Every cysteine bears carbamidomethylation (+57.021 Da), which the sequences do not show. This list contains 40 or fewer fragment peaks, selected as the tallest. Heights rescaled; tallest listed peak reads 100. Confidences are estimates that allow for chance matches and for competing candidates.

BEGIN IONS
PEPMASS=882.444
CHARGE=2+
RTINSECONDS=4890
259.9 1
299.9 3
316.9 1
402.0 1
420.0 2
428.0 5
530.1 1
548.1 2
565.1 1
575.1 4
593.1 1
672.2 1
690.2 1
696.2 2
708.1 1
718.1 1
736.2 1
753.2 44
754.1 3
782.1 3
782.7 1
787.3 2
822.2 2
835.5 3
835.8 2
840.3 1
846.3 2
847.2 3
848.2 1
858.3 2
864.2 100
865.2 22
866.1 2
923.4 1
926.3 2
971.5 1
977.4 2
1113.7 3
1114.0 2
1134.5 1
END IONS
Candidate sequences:
* SAEEAAAYLADPILSSR | fairly high
Mods: none; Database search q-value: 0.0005; Order taken from the database: S1-A10, D11-P12, I13-R17
Annotation:
y5	575.1
y7	787.3

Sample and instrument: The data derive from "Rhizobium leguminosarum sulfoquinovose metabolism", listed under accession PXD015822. The sample originates from Rhizobium cf. leguminosarum. Whole-cell lysates in SDS buffer, acetone precipitation, urea/thiourea resuspension, TCEP reduction, chloroacetamide alkylation, overnight trypsin digestion, C18 StageTip cleanup; label-free DDA on LTQ Orbitrap Elite. Sample details: material: whole cell lysate; treatment: sulfoquinovose. Protease: trypsin. The mass spectrometer used was LTQ Orbitrap Elite, with CID as the fragmentation method. Fragment m/z values are accurate only to about 0.5.